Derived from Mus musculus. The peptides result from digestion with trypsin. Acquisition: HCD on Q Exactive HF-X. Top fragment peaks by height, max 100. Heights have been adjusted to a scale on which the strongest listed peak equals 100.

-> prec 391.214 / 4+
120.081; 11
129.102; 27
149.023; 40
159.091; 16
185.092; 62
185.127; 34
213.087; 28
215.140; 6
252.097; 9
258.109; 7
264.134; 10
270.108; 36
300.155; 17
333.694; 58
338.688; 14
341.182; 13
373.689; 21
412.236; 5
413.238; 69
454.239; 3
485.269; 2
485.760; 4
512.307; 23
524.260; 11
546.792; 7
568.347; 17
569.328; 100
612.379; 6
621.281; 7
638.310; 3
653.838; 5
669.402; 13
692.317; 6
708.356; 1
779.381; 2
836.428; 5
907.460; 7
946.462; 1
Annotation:
708.36: y5
836.43: y7 +GA
907.46: y8 +A
454.24: y8++
546.79: y10++ +GK
653.84: y12++ +DV
185.13: b2 +LA
129.10: y1-H2O
120.08: Imm-F
Likeliest peptide: LAADVGKAGAEREFK
Reliability: fairly high, 90%
Other contenders: none
Mods: none
Molecular formula: C68H112N20O22
Monoisotopic mass: 1560.8260 Da
Share of listed intensity explained: 14%
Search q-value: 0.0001
Species: Mus musculus
Observed mass: 1560.827 Da